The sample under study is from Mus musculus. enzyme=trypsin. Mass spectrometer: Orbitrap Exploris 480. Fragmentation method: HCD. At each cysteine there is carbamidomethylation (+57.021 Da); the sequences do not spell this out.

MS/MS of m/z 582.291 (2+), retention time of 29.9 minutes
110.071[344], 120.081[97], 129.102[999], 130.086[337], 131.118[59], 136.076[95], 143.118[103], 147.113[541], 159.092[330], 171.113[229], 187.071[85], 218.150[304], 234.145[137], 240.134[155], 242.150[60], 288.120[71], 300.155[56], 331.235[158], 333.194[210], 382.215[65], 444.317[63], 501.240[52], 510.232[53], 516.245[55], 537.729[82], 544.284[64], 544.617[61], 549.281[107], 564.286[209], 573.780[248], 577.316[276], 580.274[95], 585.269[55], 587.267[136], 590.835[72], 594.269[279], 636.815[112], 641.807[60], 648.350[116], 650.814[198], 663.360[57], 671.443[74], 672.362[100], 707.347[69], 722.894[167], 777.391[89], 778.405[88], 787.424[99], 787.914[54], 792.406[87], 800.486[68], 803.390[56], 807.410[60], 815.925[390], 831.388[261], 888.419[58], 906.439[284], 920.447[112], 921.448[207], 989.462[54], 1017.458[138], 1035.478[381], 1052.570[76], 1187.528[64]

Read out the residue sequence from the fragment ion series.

The precursor ion (m/z 582.291, charge 2+) has a neutral mass of 1162.567 Da.

y series, C-terminal residue first, counted from water plus a proton (19.018):
y1 147.113: +128.095 = K
y2 333.194: +186.081 = W
y4 577.316: +244.122 = possibly F + P, or L/I + M (order not shown)
y5 648.350: +71.034 = A
y6 777.391: +129.041 = E
y7 906.439: +129.048 = E
y8 1035.478: +129.039 = E
Subtracting the last y ion from MH+: 128.10 = K

Beginning at a proton (1.007), read the b ions from the N-terminus:
b? 587.267: +586.260 = a gap, not read here
b? 831.388: +244.121 = possibly F + P, or L/I + M (order not shown)
b? 1017.458: +186.070 = W
Subtracting water and the last b ion from MH+: 128.11 = K

Sequence with mass gaps: KEEEA[244.121]WK.

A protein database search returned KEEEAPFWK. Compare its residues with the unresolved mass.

PF accounts for the 244.121 gap (calc. 244.121).
Peptide mass: 1162.566 Da (calculated).

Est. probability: 99%
Peak labels: [(120.081, "imm(F)"), (129.102, "y_1-H2O"), (130.086, "y_1-NH3"), (147.113, "y_1"), (159.092, "imm(W)"), (240.134, "b_2-H2O"), (333.194, "y_2"), (573.780, "parent-NH3++"), (577.316, "y_4"), (587.267, "b_5"), (648.350, "y_5"), (777.391, "y_6"), (803.390, "a_7"), (831.388, "b_7"), (888.419, "y_7-H2O"), (906.439, "y_7"), (1017.458, "b_8"), (1035.478, "y_8")]
Probably co-isolated: LGETYKDHENIIIAK/3 at m/z 581.98, with b_2 171.113, y_2 218.150, b_3 300.155, y_3 331.235, y_4 444.317, y_6 671.443, y_7 800.486, y_9 1052.570, b_10 1187.528